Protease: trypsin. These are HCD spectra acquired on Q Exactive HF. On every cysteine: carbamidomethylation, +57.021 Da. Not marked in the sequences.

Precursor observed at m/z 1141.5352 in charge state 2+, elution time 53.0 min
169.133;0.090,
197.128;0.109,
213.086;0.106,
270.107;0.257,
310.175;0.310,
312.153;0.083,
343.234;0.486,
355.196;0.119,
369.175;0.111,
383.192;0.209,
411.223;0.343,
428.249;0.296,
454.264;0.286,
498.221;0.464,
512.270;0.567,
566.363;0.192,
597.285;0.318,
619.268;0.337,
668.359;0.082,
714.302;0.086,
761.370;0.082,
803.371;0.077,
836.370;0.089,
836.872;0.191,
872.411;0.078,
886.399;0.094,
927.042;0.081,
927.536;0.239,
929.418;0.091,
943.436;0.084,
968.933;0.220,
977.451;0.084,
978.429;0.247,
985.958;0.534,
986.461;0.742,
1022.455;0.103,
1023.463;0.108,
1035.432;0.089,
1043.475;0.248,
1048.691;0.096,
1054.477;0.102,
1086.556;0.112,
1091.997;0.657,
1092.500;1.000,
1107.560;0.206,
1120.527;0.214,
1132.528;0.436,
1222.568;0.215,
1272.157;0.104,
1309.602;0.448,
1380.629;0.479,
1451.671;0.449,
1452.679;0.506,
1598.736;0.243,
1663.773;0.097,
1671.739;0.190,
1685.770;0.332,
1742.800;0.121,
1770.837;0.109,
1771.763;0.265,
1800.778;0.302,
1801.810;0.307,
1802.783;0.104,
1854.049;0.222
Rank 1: no reliable match
Measured neutral mass: 2281.056 Da